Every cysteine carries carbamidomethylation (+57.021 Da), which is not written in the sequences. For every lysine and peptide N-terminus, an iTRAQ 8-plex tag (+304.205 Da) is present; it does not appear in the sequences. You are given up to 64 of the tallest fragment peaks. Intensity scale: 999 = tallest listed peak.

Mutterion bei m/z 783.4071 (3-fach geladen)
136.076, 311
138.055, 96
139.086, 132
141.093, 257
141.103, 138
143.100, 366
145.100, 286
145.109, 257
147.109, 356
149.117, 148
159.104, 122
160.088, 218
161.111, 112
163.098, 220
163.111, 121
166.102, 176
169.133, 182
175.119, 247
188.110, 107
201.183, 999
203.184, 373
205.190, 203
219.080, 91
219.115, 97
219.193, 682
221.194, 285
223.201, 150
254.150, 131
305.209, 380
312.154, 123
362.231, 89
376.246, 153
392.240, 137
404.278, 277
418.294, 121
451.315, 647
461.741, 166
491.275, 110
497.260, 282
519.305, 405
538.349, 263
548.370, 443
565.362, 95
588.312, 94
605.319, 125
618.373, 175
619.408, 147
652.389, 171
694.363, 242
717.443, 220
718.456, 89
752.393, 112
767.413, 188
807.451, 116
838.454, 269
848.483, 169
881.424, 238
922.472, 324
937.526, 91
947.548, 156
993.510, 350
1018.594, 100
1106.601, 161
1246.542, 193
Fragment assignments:
y1 451.315
y2 565.362
y3 652.389
y4 767.413
y5 838.454
y6 937.526
b1 392.240
b4 694.363
b5 807.451
b6 922.472
b7 993.510
b8 1106.601
intact tag 305.209
Rank 1: SSSQLDALSAM(+15.99)VADSNK
Chance of being right: 99%
Modified residues: oxidation on M11 | Calculated mass: 2347.2151 Da | Intensity explained: 22% | Bonds covered: 12 of 16 | Observed mass: 2347.199 Da | Cleavage: one end was not made by the enzyme

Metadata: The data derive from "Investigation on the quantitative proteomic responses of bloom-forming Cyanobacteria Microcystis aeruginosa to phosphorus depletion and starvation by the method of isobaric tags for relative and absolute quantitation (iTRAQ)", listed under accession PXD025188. Species: Microcystis aeruginosa. Cells ground in liquid nitrogen, TCA/acetone precipitation, SDT lysis, FASP trypsin digestion, 8-plex iTRAQ labelling, pooled, SCX fractionation into 15 fractions, C18 nanoLC-MS/MS (60 min) on Q Exactive, positive mode, top-10 HCD. Sample details: strain: FACHB-905; material: cells; medium: BG-11 with varied phosphorus; time: 7 days; mixed conditions: phosphorus 5.4 mg/L (2 replicates), 0.054 mg/L (3 replicates), 0 mg/L (3 replicates); fraction: SCX fraction 5. Enzymatic digestion was performed using trypsin. MS instrument: Q Exactive HF | fragmentation: HCD.